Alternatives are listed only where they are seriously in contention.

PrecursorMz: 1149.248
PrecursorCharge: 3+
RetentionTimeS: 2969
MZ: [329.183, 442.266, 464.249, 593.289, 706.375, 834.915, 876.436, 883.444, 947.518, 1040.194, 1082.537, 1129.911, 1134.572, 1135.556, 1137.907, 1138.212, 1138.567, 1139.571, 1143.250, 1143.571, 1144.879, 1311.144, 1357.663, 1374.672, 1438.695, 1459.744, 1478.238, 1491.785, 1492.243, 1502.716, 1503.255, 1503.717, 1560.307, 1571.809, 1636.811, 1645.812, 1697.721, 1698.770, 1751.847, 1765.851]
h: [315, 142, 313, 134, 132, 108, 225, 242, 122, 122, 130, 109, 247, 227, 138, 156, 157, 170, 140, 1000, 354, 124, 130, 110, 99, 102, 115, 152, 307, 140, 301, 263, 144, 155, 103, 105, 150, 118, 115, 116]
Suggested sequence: no reliable match

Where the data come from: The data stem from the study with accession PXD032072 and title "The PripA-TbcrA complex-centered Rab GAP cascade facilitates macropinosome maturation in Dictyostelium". Sample source (organism): Dictyostelium discoideum. Anti-GFP immunoprecipitation from cell lysates, SDS-PAGE, lane cut into three slices, in-gel trypsin digestion; Easy-nLC1000 C18 120 min gradient, Q Exactive top-15 DDA HCD. Protein digestion was performed with trypsin. Instrument and fragmentation method: Q Exactive, HCD.